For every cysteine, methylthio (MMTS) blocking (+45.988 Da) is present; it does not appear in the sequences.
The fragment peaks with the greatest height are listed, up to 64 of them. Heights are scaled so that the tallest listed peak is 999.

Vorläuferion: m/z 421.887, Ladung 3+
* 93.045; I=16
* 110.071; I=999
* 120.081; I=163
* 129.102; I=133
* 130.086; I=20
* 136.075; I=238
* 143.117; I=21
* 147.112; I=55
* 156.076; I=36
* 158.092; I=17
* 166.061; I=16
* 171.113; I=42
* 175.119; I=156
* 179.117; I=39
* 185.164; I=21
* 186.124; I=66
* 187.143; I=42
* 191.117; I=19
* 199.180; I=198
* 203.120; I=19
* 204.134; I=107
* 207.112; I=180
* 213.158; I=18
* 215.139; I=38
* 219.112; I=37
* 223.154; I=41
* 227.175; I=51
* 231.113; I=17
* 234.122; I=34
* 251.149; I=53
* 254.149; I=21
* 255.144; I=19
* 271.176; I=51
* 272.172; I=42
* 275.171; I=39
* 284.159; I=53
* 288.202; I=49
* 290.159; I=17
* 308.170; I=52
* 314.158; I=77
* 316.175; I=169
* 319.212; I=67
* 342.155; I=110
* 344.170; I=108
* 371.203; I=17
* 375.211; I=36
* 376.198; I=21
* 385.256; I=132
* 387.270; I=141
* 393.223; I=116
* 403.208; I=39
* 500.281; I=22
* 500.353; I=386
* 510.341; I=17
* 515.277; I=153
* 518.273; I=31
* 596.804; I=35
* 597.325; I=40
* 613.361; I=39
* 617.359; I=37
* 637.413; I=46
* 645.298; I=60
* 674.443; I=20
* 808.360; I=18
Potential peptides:
  AYFREPDLPR, 99%
Calculated mass: 1262.6408 Da | Matched intensity: 22% | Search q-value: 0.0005 | Protein: Low affinity K(+) transporter 1 (KCH1, P47114) | Protein positions: 474-483 | Protein's organism: Saccharomyces cerevisiae | Observed mass: 1262.639 Da | Residues the ladder does not order: F3-P6
Peaks accounted for: imm(Y) (136.075), a2+ (207.112), imm(F) (120.081), y1+ (175.119), y8++ (515.277), y3+ (385.256), y2+ (272.172), y9++ (596.804), y4+ (500.281), y2-NH3+ (255.144), y1-NH3+ (158.092)

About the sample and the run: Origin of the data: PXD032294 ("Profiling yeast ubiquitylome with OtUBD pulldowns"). The sample was obtained from Saccharomyces cerevisiae. The sample: material: whole cell lysate, affinity pulldown eluate; medium: YPD; time: mid-exponential phase. The proteins had been digested by trypsin. MS/MS acquired on Q Exactive.